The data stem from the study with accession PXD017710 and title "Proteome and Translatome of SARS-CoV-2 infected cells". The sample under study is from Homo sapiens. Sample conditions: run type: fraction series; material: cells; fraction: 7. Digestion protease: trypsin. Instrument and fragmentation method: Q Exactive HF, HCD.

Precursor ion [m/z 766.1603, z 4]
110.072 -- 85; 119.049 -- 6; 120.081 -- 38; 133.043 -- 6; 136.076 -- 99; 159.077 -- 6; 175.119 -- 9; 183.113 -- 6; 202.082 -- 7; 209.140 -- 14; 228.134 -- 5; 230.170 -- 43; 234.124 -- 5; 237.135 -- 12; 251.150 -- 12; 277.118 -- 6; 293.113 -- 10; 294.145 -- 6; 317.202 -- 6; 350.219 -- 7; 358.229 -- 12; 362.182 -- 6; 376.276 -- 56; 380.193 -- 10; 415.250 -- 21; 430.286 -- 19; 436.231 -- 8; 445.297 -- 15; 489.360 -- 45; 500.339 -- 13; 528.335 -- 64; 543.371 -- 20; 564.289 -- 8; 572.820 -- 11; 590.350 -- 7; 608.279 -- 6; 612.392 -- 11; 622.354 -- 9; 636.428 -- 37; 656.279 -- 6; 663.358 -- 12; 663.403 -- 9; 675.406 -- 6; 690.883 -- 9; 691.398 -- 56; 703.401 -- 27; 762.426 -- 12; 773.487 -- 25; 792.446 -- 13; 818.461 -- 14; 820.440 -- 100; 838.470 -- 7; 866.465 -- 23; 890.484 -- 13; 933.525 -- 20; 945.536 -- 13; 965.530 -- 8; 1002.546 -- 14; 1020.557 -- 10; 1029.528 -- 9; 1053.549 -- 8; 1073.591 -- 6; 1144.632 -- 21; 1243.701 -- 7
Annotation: 820.44 (b5), 136.08 (immonium Y), 110.07 (immonium H), 528.34 (b3), 691.40 (b4), 376.28 (y1), 489.36 (y2), 230.17 (tag ion), 120.08 (immonium F), 636.43 (y3), 773.49 (y4), 415.25 (b2), 1144.63 (y8), 933.53 (b6), 209.14 (internal HV-CO), 1002.55 (b7-H2O), 500.34 (a3), 945.54 (y6), 792.45 (a5), 251.15 (internal LH), 237.14 (internal HV), 358.23 (b1), 572.82 (y8(2+)), 1020.56 (b7), 293.11 (internal YE), 380.19 (internal ELH), 622.35 (y9(2+)), 663.40 (a4), 690.88 (y10(2+)), 436.23 (internal HVAQ), 350.22 (internal LHV), 202.08 (internal SN), 1243.70 (y9), 159.08 (internal SA), 1073.59 (y7), 362.18 (internal ELH-H2O), 277.12 (internal FE)
Candidate peptides: {"[+229.1629]-QGLYELSASNFELHVAQGDHFIK[+229.1629]": 0.99}
Elemental formula: C134[13C]8H215N33[15N]2O40; Calculated mass: 3060.6075 Da; Precursor error: +1.5 ppm; Matched intensity: 77%; Bonds covered: 16 of 22; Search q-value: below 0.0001; Protein: Thioredoxin domain-containing protein 5 (TXNDC5, Q8NBS9); Residues: 189-211; Measured neutral mass: 3060.612 Da